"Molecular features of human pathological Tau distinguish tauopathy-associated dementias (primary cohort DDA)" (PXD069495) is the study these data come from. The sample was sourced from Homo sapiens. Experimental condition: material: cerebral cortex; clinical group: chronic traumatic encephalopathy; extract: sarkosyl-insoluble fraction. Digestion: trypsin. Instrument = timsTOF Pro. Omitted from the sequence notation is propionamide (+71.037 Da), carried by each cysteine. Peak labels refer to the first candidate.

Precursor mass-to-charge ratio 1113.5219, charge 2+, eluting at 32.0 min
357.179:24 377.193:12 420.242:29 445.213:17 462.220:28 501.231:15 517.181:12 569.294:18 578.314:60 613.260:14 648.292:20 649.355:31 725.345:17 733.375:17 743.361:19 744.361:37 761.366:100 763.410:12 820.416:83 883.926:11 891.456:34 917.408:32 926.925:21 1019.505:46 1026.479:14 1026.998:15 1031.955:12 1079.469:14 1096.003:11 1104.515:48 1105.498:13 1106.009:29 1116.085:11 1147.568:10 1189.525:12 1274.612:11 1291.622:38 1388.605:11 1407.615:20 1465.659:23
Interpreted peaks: y4 (420.242); y6 +GT (578.314); y7 +A (649.355); y9 +GG (763.410); y10 +G (820.416); y11 +A (891.456); y12 +Q (1019.505); y13 +Q (1147.568); y15 +GS (1291.622); y16 +C (1465.659); y22(2+) (1026.479); b5 (462.220); b7 +GE (648.292); b8 +I (761.366); b11 +CGS (1079.469); y15-NH3 (1274.612); b4-H2O (357.179); b6-H2O (501.231); b8-H2O (743.361); b9-H2O (917.408); b12-H2O (1189.525); b14-H2O (1388.605); a8 (733.375); parent-H2O(2+) (1104.515)
Candidates, best first:
1. SSSISGEICGSQQAGGGAGTTTAK 99%
Molecular formula: C87H148N28O38S; Precursor error: +2.8 ppm; Explained intensity: 73%; Cleavages seen: 13 of 23; Protein: Regulating synaptic membrane exocytosis protein 3 (RIMS3, Q9UJD0); Protein positions: 20-43; Taxon: Homo sapiens